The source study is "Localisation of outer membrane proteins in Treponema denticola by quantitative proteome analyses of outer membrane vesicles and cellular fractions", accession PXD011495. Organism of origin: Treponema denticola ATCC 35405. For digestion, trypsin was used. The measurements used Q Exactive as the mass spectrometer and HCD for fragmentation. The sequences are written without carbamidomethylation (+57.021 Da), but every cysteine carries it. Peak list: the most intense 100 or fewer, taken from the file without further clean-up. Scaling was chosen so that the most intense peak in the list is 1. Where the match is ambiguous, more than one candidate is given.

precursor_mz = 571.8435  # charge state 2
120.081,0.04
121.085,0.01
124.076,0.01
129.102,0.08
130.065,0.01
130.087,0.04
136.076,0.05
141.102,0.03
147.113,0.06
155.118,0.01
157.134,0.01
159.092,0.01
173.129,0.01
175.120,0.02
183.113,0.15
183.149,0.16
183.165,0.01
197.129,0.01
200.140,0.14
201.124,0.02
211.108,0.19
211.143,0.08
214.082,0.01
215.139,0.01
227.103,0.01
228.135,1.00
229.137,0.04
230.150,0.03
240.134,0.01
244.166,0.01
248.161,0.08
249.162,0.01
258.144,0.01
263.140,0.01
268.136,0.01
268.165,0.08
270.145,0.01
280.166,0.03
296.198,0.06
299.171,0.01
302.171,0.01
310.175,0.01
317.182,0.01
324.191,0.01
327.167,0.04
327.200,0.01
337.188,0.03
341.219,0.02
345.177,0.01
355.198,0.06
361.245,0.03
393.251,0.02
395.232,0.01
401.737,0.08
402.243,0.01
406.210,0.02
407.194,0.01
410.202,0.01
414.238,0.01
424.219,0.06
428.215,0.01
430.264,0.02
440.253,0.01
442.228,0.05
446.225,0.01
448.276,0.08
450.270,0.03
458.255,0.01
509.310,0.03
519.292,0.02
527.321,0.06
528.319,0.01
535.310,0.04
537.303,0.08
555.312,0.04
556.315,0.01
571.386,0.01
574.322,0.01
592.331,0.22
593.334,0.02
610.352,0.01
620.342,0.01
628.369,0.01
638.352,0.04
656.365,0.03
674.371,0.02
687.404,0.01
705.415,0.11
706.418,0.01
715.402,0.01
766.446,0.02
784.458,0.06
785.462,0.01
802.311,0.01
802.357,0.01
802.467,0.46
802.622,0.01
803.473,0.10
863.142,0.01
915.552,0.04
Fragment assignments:
147.113 y1
248.161 y2
361.245 y3
448.276 y4
535.310 y5
592.331 y6
705.415 y7
802.467 y8
401.737 y8++
915.552 y9
228.135 b2
341.219 b3
129.102 y1-H2O
130.087 y1-NH3
230.150 y2-H2O
430.264 y4-H2O
574.322 y6-H2O
687.404 y7-H2O
784.458 y8-H2O
211.108 b2-NH3
324.191 b3-NH3
200.140 a2
173.129 internal SL-CO
183.113 internal SL-H2O
183.149 internal IP-CO
197.129 internal LT-H2O
201.124 internal SL
211.143 internal IP
215.139 internal LT
240.134 internal LGS-H2O
258.144 internal LGS
268.165 internal PLG
302.171 internal SLT
345.177 internal LGSS
355.198 internal PLGS
442.228 internal PLGSS
555.312 internal PLGSSL
229.137 b2 isotope
249.162 y2 isotope
556.315 internal PLGSSL isotope
593.334 y6 isotope
706.418 y7 isotope
785.462 y8-H2O isotope
803.473 y8 isotope
Plausible peptides:
- INIPLGSSLTK | firm
Molecular formula: C51H91N13O16
Precursor error: +1.6 ppm
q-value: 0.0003
Source protein: EF-hand domain-containing protein (TDE_2178, Q73KN9)
Taxon: Treponema denticola
Measured neutral mass: 1141.672 Da
Residues whose order the peaks leave open: I1-N2